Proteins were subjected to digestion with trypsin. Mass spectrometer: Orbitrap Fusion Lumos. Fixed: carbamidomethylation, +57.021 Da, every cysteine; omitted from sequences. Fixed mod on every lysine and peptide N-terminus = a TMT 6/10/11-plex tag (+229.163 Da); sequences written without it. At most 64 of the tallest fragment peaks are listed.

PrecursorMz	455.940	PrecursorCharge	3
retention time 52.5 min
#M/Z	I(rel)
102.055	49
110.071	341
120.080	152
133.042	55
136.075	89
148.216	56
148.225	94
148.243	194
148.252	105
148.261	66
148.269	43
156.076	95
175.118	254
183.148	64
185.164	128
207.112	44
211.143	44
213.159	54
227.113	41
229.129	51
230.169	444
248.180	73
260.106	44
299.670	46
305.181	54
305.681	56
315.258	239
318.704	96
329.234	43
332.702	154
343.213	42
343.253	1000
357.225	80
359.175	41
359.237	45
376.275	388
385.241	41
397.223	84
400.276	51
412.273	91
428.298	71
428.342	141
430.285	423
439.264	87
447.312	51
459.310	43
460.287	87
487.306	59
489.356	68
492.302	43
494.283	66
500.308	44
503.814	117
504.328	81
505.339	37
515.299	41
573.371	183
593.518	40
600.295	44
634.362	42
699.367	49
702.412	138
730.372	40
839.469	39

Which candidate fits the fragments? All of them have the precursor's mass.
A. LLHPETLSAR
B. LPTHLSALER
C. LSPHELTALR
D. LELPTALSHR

Candidate C: LSPHELTALR.

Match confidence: 0.99
Fragment ions: y1 at 175.118 | y3 at 359.237 | y4 at 460.287 | y5 at 573.371 | y6 at 702.412 | y7 at 839.469 | b1 at 343.253 | b2 at 430.285 | b4²⁺ at 332.702 | b5²⁺ at 397.223 | b2-H2O at 412.273 | a1 at 315.258 | imm. E at 102.055 | imm. H at 110.071 | intact tag at 230.169